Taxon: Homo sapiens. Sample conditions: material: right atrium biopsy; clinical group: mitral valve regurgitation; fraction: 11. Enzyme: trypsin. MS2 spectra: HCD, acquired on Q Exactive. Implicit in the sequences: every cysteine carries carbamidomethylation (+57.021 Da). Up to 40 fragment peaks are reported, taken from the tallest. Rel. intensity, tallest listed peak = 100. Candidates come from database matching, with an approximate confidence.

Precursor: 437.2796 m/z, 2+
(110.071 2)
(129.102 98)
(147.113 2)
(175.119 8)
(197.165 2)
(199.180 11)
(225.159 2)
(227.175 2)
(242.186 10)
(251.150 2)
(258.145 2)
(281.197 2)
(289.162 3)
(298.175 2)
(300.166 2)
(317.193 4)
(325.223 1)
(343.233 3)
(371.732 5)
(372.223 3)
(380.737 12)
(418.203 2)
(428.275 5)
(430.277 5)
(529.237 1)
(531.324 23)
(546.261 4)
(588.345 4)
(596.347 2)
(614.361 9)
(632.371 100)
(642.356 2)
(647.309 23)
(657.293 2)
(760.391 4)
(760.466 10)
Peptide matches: {"IKTTLAAR": "99%"}
Modifications: none
Chemical formula: C38H72N12O11
Theoretical neutral mass: 872.5444 Da
Share of listed intensity explained: 54%
Cleavages seen: 6 of 7
Organism: Homo sapiens
Observed mass: 872.545 Da
Residues the ladder does not order: none
Annotation: 175.119 [y1] | 225.159 [b2-NH3] | 242.186 [b2] | 300.166 [y3-NH3] | 317.193 [y3] | 325.223 [b3-H2O] | 343.233 [b3] | 371.732 [y7-H2O(2+)] | 372.223 [y7-NH3(2+)] | 380.737 [y7(2+)] | 428.275 [p-H2O(2+)] | 430.277 [y4] | 531.324 [y5] | 614.361 [y6-H2O] | 632.371 [y6] | 760.466 [y7]